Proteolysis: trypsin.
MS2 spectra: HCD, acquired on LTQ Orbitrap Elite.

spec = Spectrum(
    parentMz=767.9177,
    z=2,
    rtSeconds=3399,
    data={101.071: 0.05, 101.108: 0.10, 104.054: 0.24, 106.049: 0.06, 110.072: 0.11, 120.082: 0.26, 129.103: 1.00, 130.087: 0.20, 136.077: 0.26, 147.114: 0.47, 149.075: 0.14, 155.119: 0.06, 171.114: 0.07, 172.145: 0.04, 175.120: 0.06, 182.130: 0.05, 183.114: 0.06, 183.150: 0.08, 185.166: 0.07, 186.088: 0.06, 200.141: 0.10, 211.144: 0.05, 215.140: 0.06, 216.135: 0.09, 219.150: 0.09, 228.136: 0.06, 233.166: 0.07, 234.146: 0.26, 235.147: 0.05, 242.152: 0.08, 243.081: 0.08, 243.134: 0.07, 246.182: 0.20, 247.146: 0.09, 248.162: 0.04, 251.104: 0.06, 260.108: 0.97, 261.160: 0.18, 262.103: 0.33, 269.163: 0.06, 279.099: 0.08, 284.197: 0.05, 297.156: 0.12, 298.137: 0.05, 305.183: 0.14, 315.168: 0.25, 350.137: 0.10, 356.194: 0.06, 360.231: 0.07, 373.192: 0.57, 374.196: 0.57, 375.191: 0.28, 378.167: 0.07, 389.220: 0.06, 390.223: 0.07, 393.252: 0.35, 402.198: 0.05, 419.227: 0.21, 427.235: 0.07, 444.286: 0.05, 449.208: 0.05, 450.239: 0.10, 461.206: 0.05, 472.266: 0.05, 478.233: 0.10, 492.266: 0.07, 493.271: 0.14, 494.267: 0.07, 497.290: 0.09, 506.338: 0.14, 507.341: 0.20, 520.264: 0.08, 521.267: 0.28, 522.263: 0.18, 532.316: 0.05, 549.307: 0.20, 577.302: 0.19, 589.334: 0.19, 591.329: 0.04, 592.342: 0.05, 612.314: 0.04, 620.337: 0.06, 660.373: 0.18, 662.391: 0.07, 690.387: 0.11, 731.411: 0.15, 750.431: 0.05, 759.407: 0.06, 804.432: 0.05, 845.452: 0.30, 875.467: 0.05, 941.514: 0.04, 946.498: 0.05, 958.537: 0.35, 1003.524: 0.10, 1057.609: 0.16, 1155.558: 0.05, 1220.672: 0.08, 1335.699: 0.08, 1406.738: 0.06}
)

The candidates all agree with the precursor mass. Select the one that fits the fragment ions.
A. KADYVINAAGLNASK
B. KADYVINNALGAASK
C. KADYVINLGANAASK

Final answer: A, KADYVINAAGLNASK.

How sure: very high
Fragment matches: 101.108 a1 | 129.103 y1-18 | 130.087 y1-17 | 136.077 Imm-Y | 147.114 y1 | 172.145 a2 | 182.130 b2-18 | 183.114 b2-17 | 200.141 b2 | 216.135 y2-18 | 234.146 y2 | 242.152 int. AGL | 297.156 b3-18 | 305.183 y3 | 315.168 b3 | 350.137 int. ADY | 356.194 int. AGLN | 378.167 int. DYV | 402.198 y4-17 | 419.227 y4 | 449.208 int. ADYV | 450.239 a4 | 461.206 b4-17 | 478.233 b4 | 532.316 y5 | 549.307 a5 | 577.302 b5 | 589.334 y6 | 660.373 y7 | 662.391 a6 | 690.387 b6 | 731.411 y8 | 759.407 precursor-17^2+ | 804.432 b7 | 845.452 y9 | 875.467 b8 | 941.514 y10-17 | 946.498 b9 | 958.537 y10 | 1003.524 b10 | 1057.609 y11 | 1220.672 y12 | 1335.699 y13 | 1406.738 y14